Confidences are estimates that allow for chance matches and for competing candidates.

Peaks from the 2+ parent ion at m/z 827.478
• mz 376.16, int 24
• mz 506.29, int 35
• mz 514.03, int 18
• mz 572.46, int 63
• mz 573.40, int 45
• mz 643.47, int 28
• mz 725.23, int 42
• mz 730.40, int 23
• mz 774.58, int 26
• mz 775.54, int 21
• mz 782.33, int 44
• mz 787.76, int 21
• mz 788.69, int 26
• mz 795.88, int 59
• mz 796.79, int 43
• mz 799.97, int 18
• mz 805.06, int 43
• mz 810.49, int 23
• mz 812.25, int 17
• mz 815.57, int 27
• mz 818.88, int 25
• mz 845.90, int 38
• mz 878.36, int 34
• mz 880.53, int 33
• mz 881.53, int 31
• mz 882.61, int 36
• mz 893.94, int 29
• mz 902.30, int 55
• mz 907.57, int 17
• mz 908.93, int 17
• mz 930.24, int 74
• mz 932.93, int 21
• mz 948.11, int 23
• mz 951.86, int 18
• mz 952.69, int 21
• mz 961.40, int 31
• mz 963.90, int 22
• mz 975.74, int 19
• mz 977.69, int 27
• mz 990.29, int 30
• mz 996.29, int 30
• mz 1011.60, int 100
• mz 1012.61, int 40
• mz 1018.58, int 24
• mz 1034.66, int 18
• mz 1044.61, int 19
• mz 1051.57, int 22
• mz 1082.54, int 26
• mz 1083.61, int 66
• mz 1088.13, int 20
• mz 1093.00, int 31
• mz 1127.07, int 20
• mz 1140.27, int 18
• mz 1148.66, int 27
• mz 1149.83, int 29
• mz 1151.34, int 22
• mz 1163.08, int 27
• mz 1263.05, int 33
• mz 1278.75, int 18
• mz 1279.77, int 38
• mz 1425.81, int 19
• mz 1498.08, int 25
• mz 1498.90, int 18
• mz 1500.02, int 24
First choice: [TMT6plex]-YLMSGVMAPVK[TMT6plex] (0.99)
Molecular formula: C70[13C]8H130N14[15N]2O18S2
Cleavages seen: 5 of 10
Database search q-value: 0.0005
Protein: Non-lysosomal glucosylceramidase (GBA2, Q9HCG7)
Taxon: Homo sapiens
Stretches of unproven order: Y1-L2, M3-V6, P9-V10
Matched peaks: 506.29 b2 | 572.46 y3 | 643.47 y4 | 774.58 y5 | 880.53 b6 | 1011.60 b7 | 1012.61 b7 isotope | 1082.54 b8 | 1148.66 y9 | 1278.75 b10

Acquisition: Source species: Homo sapiens. Protease used: trypsin. The instrument in this experiment was Orbitrap Fusion; ions were fragmented by CID. Low-resolution MS/MS; allow 0.5 m/z on fragment masses.